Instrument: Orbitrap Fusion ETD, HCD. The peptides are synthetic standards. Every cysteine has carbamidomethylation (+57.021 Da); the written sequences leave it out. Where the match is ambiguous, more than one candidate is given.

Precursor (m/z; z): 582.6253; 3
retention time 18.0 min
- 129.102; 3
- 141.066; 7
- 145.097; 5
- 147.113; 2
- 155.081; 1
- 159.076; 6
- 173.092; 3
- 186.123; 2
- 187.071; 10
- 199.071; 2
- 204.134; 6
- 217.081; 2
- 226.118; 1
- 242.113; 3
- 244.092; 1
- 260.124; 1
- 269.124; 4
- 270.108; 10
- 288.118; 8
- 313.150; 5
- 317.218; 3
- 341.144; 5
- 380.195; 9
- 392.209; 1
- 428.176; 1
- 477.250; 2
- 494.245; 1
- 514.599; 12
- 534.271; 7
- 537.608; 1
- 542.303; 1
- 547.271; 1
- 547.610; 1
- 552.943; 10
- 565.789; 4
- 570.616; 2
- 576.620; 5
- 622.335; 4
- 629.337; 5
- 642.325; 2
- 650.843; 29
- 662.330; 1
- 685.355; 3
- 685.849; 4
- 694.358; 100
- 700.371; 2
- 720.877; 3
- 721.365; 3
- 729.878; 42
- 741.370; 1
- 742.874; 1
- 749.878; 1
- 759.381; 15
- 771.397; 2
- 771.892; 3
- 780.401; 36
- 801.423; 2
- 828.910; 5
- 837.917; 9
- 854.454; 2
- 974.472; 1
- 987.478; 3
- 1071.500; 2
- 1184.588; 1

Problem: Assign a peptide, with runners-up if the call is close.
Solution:
1. TWASGIRSQPQGCLGK	90%

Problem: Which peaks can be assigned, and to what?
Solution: 129.102: y_1-H2O+ | 141.066: internal-AS-H2O | 147.113: y_1+ | 159.076: internal-AS | 186.123: y_2-H2O+ | 204.134: y_2+ | 226.118: internal-QP | 313.150: internal-SQP | 317.218: y_3+ | 380.195: y_7++ | 477.250: y_4+ | 534.271: y_5+ | 565.789: y_10++ | 576.620: p-H2O+++ | 622.335: y_11++ | 642.325: y_12-NH3++ | 650.843: y_12++ | 662.330: y_6+ | 685.355: y_13-H2O++ | 685.849: y_13-NH3++ | 694.358: y_13++ | 720.877: y_14-H2O++ | 721.365: y_14-NH3++ | 729.878: y_14++ | 759.381: y_7+ | 974.472: y_9+